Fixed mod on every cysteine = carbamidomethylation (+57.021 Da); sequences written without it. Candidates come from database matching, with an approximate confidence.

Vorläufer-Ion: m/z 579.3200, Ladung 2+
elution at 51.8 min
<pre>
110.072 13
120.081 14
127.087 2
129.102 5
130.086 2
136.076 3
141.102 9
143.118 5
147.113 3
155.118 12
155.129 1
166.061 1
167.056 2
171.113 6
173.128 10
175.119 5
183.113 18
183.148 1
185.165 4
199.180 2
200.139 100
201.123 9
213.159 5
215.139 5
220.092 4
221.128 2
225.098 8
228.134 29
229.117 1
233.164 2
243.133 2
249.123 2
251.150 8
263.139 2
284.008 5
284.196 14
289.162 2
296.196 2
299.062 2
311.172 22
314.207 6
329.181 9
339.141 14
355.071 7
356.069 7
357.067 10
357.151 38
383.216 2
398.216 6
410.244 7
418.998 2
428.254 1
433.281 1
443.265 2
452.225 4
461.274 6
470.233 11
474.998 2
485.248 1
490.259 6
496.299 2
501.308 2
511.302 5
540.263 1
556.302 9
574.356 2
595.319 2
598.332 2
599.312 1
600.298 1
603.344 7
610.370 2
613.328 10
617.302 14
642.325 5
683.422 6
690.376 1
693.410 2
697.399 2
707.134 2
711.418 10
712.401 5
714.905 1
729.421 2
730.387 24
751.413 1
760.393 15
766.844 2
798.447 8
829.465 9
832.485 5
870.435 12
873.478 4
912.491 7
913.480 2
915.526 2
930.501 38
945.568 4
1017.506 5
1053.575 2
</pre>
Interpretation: NITVLFLHSN (99%)
Mods: none
Formula: C53H84N14O15
Calculated mass: 1156.6241 Da
Error: +1.2 ppm
Cleavages seen: 7 of 9
Observed mass: 1156.625 Da
Order not shown by the fragments: N1-I2, S9-N10
Ions assigned: y2 220.092, y3 357.151, y4 470.233, y5 617.302, y6 730.387, y8 930.501, b2 228.134, b3 329.181, y3-H2O 339.141, y4-H2O 452.225, y8-H2O 912.491, y8-NH3 913.480, b3-H2O 311.172, a2 200.139, TV-CO internal 173.128, TV-H2O internal 183.113, VL-CO internal 185.165, TV internal 201.123, VL internal 213.159, IT internal 215.139, HS internal 225.098, LH internal 251.150, ITV-H2O internal 296.196, ITV internal 314.207, FLH internal 398.216, TVLF internal 461.274, FLHS internal 485.248, LFLH internal 511.302, imm(H) 110.072, imm(F) 120.081

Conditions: Species sampled: Homo sapiens. How were the ions fragmented? By HCD.